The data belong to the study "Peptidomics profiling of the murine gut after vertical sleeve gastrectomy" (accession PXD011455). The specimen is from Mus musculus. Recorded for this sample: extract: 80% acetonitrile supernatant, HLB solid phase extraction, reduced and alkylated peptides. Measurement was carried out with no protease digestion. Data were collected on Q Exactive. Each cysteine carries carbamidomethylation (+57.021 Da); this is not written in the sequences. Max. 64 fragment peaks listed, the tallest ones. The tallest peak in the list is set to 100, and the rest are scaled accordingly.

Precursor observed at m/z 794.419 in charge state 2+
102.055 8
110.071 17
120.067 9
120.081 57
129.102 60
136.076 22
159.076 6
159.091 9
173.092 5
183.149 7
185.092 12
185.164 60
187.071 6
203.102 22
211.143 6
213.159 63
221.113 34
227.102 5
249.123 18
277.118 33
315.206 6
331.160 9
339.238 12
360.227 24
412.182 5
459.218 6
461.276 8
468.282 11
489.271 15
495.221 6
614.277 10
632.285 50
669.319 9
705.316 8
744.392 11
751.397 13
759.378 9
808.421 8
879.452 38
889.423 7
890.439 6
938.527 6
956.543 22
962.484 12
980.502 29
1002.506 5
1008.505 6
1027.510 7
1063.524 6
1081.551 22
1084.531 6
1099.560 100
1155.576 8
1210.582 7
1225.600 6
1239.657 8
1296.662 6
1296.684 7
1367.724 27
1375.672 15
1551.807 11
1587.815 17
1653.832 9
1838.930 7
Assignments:
mz,ion
1099.560,y11
213.159,b2
185.164,a2
120.081,F immonium
632.285,y7
221.113,y2
277.118,internal FE
1367.724,b13
360.227,b3
956.543,b8
1081.551,y11-H2O
203.102,y2-H2O
249.123,internal FE-CO
1587.815,precursor
489.271,b4
1375.672,y13
339.238,internal PLK
468.282,internal EPLK
614.277,y7-H2O
120.067,y1
331.160,y4-H2O
102.055,y1-H2O
461.276,a4
1239.657,b11
1210.582,y12-H2O
889.423,y9
183.149,internal PL-CO
1296.684,b12
159.076,internal GE-CO
211.143,internal PL
938.527,b8-H2O
187.071,internal GE
1002.506,y10
412.182,internal PGEGA
227.102,internal EP
173.092,internal AT
First choice: LVFEPLKEPGEGATT (confident, 99%)
Elemental formula: C72H114N16O24
Theoretical neutral mass: 1586.8192 Da
Bond coverage: 10 of 14
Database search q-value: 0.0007
Observed mass: 1586.823 Da